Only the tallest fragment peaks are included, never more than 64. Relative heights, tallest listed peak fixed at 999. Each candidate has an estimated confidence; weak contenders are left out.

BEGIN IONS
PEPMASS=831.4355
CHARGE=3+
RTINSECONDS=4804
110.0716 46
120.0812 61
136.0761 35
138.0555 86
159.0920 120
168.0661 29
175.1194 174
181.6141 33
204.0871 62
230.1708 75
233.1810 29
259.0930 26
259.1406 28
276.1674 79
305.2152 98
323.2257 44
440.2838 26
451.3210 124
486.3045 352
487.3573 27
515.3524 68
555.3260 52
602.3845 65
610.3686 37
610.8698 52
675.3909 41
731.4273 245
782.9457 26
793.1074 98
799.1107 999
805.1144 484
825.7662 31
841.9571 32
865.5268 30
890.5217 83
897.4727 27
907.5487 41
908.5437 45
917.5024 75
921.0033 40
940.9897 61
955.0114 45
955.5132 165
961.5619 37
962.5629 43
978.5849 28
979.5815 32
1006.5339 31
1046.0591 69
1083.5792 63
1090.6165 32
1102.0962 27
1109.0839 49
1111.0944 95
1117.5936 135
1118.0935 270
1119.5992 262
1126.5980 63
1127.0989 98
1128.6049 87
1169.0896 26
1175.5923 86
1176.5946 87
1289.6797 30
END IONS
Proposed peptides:
1. [TMTpro]-PLSEWEELQAPVRS[Phospho]PITR, 99%
Precursor error: +2.0 ppm
Matched intensity: 30%
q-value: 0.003
From protein: GRB2-associated-binding protein 1 (Gab1, Q9QYY0)
Position in protein: 539-556
Taxon: Mus musculus
Assignments: 175.1194 y1; 276.1674 y2; 486.3045 y4; 515.3524 b2; 602.3845 b3; 731.4273 b4; 917.5024 b5; 1175.5923 b7; 259.1406 y2-NH3; 555.3260 y5-H3PO4; 907.5487 y8-H3PO4; 978.5849 y9-H3PO4; 610.3686 y11-H3PO4(2+); 955.0114 b14-H3PO4(2+); 487.3573 a2; 825.7662 p-NH3(3+); 159.0920 immonium W; 305.2152 whole tag; 610.8698 y11-H3PO4(2+) isotope; 979.5815 y9-H3PO4 isotope; 1176.5946 b7 isotope

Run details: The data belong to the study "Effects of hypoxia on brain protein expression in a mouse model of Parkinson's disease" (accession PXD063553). Sample origin: Mus musculus. Sample details: strain: C57BL/6J; material: substantia nigra; extract: phosphopeptide enrichment (Fe-NTA); method: TMTpro multiplex, Orbitrap LC-MS/MS; mixed conditions: alpha-synuclein monomer or preformed fibril injection, normoxia (21% oxygen) or hypoxia (11% oxygen). Digestion enzyme: trypsin. The fragments were produced by HCD.